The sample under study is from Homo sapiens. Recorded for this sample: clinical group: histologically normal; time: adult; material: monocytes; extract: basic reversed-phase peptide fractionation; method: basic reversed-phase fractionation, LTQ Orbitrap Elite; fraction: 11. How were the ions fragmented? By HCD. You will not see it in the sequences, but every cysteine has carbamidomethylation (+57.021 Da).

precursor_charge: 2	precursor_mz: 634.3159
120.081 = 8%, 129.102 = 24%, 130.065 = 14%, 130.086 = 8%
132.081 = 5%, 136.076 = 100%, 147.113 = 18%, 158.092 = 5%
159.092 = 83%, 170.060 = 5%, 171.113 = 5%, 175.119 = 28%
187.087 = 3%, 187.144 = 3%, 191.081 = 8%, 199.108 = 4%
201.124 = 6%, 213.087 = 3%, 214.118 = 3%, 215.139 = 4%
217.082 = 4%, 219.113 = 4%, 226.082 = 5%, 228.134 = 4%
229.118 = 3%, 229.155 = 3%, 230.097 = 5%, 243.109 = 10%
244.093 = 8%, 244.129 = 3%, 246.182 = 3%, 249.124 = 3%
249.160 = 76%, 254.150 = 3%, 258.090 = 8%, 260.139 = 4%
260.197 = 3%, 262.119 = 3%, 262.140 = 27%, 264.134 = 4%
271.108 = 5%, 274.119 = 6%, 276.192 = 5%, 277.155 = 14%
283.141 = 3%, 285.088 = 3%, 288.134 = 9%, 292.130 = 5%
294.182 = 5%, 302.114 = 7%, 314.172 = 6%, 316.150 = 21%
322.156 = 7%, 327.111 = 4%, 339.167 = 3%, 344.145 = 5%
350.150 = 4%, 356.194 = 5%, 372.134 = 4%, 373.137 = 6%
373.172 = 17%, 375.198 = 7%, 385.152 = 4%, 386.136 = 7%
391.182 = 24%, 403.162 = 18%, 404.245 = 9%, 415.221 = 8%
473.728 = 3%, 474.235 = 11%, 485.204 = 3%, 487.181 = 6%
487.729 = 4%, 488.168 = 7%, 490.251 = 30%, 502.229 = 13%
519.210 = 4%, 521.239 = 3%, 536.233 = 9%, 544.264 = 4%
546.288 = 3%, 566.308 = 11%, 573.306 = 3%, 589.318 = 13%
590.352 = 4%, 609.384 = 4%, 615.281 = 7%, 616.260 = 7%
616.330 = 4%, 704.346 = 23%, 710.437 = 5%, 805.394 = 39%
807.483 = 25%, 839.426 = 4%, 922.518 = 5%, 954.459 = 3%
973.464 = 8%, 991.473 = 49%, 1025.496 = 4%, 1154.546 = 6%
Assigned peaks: y1 = 147.113; y2 = 262.140; y3 = 391.182; y4 = 490.251; y5 = 589.318; y6 = 704.346; y7 = 805.394; y8 = 991.473; y9 = 1154.546; b2 = 277.155; y1-H2O = 129.102; y1-NH3 = 130.086; y2-H2O = 244.129; y3-H2O = 373.172; y8-H2O = 973.464; y8-NH3(2+) = 487.729; a2 = 249.160; int(VE-CO) = 201.124; int(TD) = 217.082; int(VE) = 229.118; int(WT-CO) = 260.139; int(WT) = 288.134; int(DVV) = 314.172; int(TDV) = 316.150; int(YW-CO) = 322.156; int(VED) = 344.145; int(YW) = 350.150; int(WTD-H2O) = 385.152; int(WTD) = 403.162; int(TDVV) = 415.221; int(WTDV) = 502.229; imm Y = 136.076; imm W = 159.092
Possible sequences:
1) LYWTDVVEDK: 99%
Chemical formula: C59H86N12O19; Error: +3.2 ppm; Share of listed intensity explained: 64%; Bond coverage: 9 of 9; Source protein: Prolow-density lipoprotein receptor-related protein 1 (LRP1, Q07954); Residues: 1311-1320; Organism: Homo sapiens; Residues the ladder does not order: none